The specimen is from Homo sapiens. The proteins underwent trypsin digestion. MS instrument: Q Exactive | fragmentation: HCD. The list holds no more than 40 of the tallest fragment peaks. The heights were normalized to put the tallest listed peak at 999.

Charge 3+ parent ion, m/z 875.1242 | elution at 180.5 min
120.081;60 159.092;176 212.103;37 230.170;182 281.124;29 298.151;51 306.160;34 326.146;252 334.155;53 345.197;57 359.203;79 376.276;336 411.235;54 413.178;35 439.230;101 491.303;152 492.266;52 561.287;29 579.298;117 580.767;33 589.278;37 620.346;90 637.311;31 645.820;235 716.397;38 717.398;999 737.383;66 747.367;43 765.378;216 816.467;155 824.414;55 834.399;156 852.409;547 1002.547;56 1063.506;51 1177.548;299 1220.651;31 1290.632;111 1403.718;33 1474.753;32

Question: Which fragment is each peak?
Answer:
376.276,y1 +K[TMT6plex]
491.303,y2 +D
620.346,y3 +E
717.398,y4 +P
359.203,y4++
816.467,y5 +V
1002.547,y6 +W
1220.651,y8 +AF
345.197,b1 +[TMT6plex]-D
492.266,b2 +F
579.298,b3 +S
765.378,b4 +W
852.409,b5 +S
1063.506,b8 +PGG
1177.548,b9 +N
1290.632,b10 +I
1403.718,b11 +I
1474.753,b12 +A
561.287,b3-H2O
747.367,b4-H2O
834.399,b5-H2O
737.383,a4
824.414,a5
212.103,int(PGG)
306.160,int(FW-CO)
326.146,int(PGGN)
334.155,int(FW)
439.230,int(PGGNI)
120.081,Imm-F
159.092,Imm-W
230.170,intact tag

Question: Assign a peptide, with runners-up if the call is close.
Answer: [TMT6plex]-DFSWSPGGNIIAFWVPEDK[TMT6plex]
How sure: high